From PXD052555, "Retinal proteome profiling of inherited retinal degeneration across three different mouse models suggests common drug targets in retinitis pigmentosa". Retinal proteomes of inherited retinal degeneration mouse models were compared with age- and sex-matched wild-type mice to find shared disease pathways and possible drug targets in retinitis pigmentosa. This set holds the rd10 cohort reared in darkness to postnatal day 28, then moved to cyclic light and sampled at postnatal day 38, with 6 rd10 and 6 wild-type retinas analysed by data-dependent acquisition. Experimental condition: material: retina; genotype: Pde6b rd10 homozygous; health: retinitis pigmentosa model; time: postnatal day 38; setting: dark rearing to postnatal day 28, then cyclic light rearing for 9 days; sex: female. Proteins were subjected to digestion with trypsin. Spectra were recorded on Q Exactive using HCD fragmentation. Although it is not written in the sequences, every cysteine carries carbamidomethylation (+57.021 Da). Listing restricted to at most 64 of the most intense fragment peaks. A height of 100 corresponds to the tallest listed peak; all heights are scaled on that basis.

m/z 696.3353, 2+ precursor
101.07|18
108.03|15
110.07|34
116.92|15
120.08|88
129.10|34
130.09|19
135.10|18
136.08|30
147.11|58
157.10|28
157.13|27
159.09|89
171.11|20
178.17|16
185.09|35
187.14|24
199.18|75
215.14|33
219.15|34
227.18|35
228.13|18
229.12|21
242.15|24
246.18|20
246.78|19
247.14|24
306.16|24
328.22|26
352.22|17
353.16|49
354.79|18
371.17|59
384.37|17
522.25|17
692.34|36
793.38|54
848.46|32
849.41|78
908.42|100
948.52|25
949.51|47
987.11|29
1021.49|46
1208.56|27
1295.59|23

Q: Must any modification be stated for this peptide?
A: No, there is none to report.

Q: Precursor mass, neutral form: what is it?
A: The calculation (m/z − 1.00728) × 2 returns 1390.656 Da.

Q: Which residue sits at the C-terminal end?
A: The residue is arginine (R).

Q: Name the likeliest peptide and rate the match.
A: PSWIDTGLSEMR - confident, 99%

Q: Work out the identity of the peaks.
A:
* 306.16 = y2
* 692.34 = y6
* 793.38 = y7
* 908.42 = y8
* 1021.49 = y9
* 185.09 = b2
* 371.17 = b3
* 353.16 = b3-H2O
* 157.10 = a2
* 159.09 = imm. W